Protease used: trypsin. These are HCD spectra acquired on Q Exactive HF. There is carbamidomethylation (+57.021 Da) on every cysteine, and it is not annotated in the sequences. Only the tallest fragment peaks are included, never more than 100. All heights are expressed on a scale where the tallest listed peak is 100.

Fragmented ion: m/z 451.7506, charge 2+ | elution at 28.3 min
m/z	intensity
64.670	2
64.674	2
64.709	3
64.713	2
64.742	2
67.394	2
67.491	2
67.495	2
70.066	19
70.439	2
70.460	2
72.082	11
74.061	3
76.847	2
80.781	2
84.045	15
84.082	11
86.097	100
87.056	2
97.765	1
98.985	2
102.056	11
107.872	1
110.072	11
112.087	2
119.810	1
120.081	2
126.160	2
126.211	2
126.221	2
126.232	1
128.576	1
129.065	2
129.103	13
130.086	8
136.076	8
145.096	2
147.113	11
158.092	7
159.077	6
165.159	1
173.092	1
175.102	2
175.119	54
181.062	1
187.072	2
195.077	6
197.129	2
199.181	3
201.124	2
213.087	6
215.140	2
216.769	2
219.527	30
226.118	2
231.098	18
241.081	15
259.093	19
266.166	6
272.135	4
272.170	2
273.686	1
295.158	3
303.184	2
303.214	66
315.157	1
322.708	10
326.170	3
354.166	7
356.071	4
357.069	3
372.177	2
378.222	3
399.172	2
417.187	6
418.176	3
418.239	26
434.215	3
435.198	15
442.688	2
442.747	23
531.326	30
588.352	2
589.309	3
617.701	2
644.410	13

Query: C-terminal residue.
Arginine, R.

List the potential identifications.
EEILDKR
Reliability: 98%
Other contenders: none found

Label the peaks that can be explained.
84.045 [Imm-E-H2O], 84.082 [Imm-K-NH3], 86.097 [Imm-L/I], 102.056 [a1], 112.087 [Imm-R-NH3], 158.092 [y1-NH3], 175.119 [y1], 231.098 [a2], 241.081 [b2-H2O], 259.093 [b2], 266.166 [y4 2+], 303.214 [y2], 322.708 [y5 2+], 354.166 [b3-H2O], 372.177 [b3], 378.222 [y6-H2O 2+], 418.239 [y3], 442.747 [parent-H2O 2+], 531.326 [y4], 644.410 [y5]

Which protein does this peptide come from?
Bent, isoform F (bt, D1YSG0), residues 900 to 906 (not unique: other genes encoding it, 1).

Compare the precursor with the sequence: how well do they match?
theoretical_mz=451.7507; error=-0.3 ppm.

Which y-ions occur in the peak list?
y1, y2, y3, y4 and y5.